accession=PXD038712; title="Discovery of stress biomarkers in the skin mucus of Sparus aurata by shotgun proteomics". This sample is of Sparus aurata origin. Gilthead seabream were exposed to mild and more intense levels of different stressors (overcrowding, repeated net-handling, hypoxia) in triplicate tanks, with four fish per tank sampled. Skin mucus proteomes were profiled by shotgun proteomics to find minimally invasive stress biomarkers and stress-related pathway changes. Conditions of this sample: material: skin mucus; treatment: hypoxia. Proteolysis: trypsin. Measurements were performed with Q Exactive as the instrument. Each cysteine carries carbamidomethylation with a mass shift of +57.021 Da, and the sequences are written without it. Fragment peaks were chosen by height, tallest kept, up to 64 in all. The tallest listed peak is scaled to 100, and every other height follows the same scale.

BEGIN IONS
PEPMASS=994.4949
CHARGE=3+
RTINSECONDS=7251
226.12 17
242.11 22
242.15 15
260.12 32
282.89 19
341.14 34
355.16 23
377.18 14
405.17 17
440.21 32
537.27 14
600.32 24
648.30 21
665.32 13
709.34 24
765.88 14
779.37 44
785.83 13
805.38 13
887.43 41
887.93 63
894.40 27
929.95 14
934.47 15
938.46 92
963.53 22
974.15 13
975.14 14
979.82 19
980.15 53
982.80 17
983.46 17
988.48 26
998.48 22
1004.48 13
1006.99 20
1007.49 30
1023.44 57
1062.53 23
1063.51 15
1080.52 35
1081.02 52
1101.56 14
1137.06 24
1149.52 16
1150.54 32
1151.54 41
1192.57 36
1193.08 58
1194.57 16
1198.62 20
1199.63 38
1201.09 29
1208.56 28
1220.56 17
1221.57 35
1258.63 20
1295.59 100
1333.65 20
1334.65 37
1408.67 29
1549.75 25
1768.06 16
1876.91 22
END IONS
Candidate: TGTYRQLFHPEQLISGKEDAANNYAR isolated at M+2, probability 95%; or TGTYRQ[+0.9840]LFHPEQLISGKEDAANNYAR isolated at M+1, probability 5%
A deamidated peptide is hard to tell from a heavier isotope of the unmodified one.
Modified residues: none
Chemical formula: C130H199N39O42
Share of listed intensity explained: 47%
Bonds covered: 13 of 25
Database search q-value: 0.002
Protein: Tubulin alpha chain (TUBA4A, A0A671Z4W3)
Protein's organism: Sparus aurata
Residues whose order the peaks leave open: T1-T3, Y4-R5, P10-L13, A20-R26
Labelled peaks for the leading candidate:
ion	m/z
b3-H2O	242.11
b3	260.12
int. PEQ	355.16
b4-H2O	405.17
y12^2	648.30
y7	779.37
y8	894.40
y17-NH3^2	929.95
y17^2	938.46
y18^2	1006.99
y18^2 isotope	1007.49
y9	1023.44
y19^2	1080.52
y19^2 isotope	1081.02
y20^2	1137.06
y10	1151.54
y21-NH3^2	1192.57
y21-NH3^2 isotope	1193.08
y21^2	1201.09
y11	1208.56
y12	1295.59
y13	1408.67